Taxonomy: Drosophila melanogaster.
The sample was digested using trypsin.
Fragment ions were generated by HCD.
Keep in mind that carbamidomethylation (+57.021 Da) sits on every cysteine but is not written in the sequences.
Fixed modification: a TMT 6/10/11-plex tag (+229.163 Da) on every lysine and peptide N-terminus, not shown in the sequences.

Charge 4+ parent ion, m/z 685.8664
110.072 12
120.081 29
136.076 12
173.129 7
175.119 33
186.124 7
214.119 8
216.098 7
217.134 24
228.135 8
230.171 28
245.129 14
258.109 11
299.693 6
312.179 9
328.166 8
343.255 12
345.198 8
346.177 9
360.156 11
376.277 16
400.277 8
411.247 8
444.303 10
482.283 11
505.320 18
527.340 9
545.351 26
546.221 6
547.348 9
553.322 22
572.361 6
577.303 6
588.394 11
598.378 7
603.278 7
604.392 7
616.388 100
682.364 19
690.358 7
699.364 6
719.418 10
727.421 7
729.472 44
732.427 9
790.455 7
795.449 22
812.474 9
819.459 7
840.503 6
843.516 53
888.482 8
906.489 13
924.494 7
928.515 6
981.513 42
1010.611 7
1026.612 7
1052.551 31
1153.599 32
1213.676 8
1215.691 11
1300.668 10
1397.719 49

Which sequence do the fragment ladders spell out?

The precursor, m/z 685.8664 with charge state 4+, has neutral mass 2739.436 Da.

y ions read from the C-terminal end; the starting point is water plus a proton (19.018):
y1 175.119: +156.101 = R
y2 312.179: +137.060 = H
y3 411.247: +99.068 = V
y4 482.283: +71.036 = A
y5 553.322: +71.039 = A
y6 682.364: +129.042 = E
y7 795.449: +113.085 = L/I
y8 924.494: +129.045 = E
y9 981.513: +57.019 = G
y10 1052.551: +71.038 = A
y11 1153.599: +101.048 = T
y12 1300.668: +147.069 = F
y13 1397.719: +97.051 = P
Taking the last y ion from MH+ leaves 1342.72 = residues not identified by this step

b ladder, read from the N-terminal end, beginning with a proton (1.007):
b1 343.255: +342.248 = L/I with the terminal +229.16
b2 444.303: +101.048 = T
b3 545.351: +101.048 = T
b4 616.388: +71.037 = A
b5 729.472: +113.084 = L/I
b6 843.516: +114.044 = N

Across the two ladders, b 843.516 to the complement of y 1397.719: 500.22 = residues not identified by this step

Putting the steps together: LTTALN{500.22}PFTAGELEAAVHR. This is not a full sequence. Read L as L or I.

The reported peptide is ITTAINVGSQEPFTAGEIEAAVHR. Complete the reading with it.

500.22: VGSQE, 500.223 by calculation
Whole peptide: calculated 2739.439 Da, measured 2739.436.

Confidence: secure
Peak annotations: imm. H = 110.072 | imm. F = 120.081 | y1 = 175.119 | internal NV-CO = 186.124 | internal NV = 214.119 | internal SQ = 216.098 | internal PF-CO = 217.134 | internal IN = 228.135 | intact tag = 230.171 | internal PF = 245.129 | internal QE = 258.109 | y2 = 312.179 | internal PFT-H2O = 328.166 | b1 = 343.255 | internal PFT = 346.177 | y3 = 411.247 | b2 = 444.303 | y4 = 482.283 | b3-H2O = 527.340 | b3 = 545.351 | y5 = 553.322 | y11++ = 577.303 | a4 = 588.394 | b4-H2O = 598.378 | internal PFTAGE = 603.278 | b4 = 616.388 | y6 = 682.364 | y13-H2O++ = 690.358 | y13++ = 699.364 | b5 = 729.472 | y7 = 795.449 | b6 = 843.516 | y8-H2O = 906.489 | y8 = 924.494 | y9 = 981.513 | y10 = 1052.551 | y11 = 1153.599 | y12 = 1300.668 | y13 = 1397.719